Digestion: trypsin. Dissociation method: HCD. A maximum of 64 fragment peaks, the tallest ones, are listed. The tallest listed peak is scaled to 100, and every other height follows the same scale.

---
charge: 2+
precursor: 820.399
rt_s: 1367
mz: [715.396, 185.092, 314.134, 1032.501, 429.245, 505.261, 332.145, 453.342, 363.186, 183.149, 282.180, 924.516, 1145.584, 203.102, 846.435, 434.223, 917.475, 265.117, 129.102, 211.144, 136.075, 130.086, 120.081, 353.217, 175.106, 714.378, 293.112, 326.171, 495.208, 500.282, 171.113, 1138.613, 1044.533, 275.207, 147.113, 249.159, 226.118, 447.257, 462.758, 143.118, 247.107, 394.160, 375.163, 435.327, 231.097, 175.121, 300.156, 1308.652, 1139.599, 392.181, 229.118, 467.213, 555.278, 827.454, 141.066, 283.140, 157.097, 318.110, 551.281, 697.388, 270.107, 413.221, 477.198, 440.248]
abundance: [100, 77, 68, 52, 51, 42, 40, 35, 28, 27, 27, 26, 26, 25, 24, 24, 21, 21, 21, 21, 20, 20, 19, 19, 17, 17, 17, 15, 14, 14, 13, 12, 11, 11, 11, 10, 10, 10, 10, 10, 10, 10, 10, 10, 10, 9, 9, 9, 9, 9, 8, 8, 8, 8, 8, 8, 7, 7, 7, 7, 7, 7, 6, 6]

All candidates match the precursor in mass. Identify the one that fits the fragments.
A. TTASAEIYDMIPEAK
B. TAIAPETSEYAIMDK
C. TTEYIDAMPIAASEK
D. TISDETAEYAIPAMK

C, sequence TTEYIDAMPIAASEK. b and y ions matched: 2 for A, 1 for B, 13 for C and 1 for D.

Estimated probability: 0.99
Matched peaks: 715.396: y_7; 185.092: b_2-H2O; 314.134: b_3-H2O; 1032.501: y_10; 505.261: y_5; 332.145: b_3; 363.186: y_3; 183.149: int. PI-CO; 282.180: int. PIA; 1145.584: y_11; 203.102: b_2; 846.435: y_8; 434.223: y_4; 917.475: y_9; 265.117: int. EY-CO; 129.102: y_1-H2O; 211.144: int. PI; 136.075: immonium Y; 130.086: y_1-NH3; 353.217: int. PIAA; 175.106: a_2; 293.112: int. EY; 495.208: b_4; 147.113: y_1; 394.160: int. TEY; 231.097: int. TE; 300.156: int. IDA; 1308.652: y_12; 392.181: int. YID; 229.118: int. ID; 467.213: a_4; 318.110: int. DAM; 697.388: y_7-H2O; 413.221: int. AMPI; 477.198: b_4-H2O; 440.248: int. PIAAS